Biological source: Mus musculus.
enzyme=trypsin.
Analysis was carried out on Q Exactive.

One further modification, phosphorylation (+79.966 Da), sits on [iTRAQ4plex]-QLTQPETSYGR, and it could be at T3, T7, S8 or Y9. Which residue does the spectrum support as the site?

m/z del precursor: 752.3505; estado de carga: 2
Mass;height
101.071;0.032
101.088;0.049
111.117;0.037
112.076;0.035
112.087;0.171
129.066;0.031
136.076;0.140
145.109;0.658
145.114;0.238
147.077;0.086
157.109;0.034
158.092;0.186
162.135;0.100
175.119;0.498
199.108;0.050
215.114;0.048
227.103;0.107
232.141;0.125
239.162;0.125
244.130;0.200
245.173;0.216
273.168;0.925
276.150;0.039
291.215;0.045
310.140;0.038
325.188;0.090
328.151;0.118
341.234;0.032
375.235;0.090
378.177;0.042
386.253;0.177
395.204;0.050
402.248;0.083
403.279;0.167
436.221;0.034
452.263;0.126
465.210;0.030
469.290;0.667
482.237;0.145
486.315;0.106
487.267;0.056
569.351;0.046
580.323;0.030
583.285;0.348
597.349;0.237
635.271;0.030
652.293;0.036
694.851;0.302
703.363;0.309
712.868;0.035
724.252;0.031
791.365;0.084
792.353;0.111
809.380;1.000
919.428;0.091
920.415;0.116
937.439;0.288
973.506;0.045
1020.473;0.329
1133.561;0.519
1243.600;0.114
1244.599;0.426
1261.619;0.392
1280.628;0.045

The peptide is [iTRAQ4plex]-QLT[Phospho]QPETSYGR; the site is T3. Ion(s) y5 at 583.285, y7 at 809.380 and y8 at 937.439: match for T3, no match for T7. The ion evidence from y5 at 583.285, y7 at 809.380 and y8 at 937.439 matches a modified T3 and not a modification on S8. Evidence: y5 at 583.285, y7 at 809.380 and y8 at 937.439. Fits T3. Does not fit Y9.

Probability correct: 99%
Peak annotations: y1 at 175.119; y2 at 232.141; y3 at 395.204; y4 at 482.237; y5 at 583.285; y7 at 809.380; y8 at 937.439; b1 at 273.168; b2 at 386.253; y1-H2O at 157.109; y1-NH3 at 158.092; y2-NH3 at 215.114; y3-NH3 at 378.177; y4-NH3 at 465.210; y7-H2O at 791.365; y7-NH3 at 792.353; y8-H2O at 919.428; y8-NH3 at 920.415; y9-H3PO4 at 1020.473; y10-H3PO4 at 1133.561; b3-H3PO4 at 469.290; b4-H3PO4 at 597.349; a1 at 245.173; precursor-H3PO4^2+ at 703.363; int(PE-CO) at 199.108; int(PE) at 227.103; int(PET-H2O) at 310.140; int(PET) at 328.151; int(PETSYG) at 635.271; imm. Q at 101.071; imm. R-NH3 at 112.087; imm. Y at 136.076; whole tag at 145.109